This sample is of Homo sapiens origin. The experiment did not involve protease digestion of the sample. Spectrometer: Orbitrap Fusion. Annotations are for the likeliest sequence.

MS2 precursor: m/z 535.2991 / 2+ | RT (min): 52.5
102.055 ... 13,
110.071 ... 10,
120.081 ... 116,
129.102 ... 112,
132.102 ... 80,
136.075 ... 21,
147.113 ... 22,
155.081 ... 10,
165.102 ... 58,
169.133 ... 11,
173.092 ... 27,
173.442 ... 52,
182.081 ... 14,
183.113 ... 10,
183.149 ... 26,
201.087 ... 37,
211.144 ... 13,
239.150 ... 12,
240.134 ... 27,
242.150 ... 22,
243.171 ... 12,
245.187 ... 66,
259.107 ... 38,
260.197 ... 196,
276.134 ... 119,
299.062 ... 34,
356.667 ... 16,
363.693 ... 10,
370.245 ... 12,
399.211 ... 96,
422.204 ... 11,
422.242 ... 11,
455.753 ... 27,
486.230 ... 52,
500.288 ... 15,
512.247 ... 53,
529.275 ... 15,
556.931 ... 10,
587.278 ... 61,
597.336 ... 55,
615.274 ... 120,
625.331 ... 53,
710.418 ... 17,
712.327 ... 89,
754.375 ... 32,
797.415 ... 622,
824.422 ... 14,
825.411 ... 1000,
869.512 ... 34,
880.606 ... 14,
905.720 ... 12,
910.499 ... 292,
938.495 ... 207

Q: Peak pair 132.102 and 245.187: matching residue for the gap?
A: The gap is 113.085, which matches leucine or isoleucine (L/I), residue mass 113.084.

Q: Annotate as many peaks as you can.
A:
y1+: 132.102
y2+: 245.187
y7+: 869.512
b2+: 201.087
b4+: 486.230
b5+: 615.274
b6+: 712.327
b6++: 356.667
b7+: 825.411
b8+: 938.495
a2+: 173.092
a5+: 587.278
a7+: 797.415
a8+: 910.499
int PL-CO: 183.149
int PL: 211.144
int EREP: 512.247
E immonium: 102.055

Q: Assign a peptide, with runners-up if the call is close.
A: AEEREPLII (99%)

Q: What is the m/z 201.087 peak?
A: m/z 201.087 represents b2+, namely the first 2 residues (AE), charge 1+.

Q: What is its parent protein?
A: Importin-8 (IPO8, O15397), residues 165 to 173.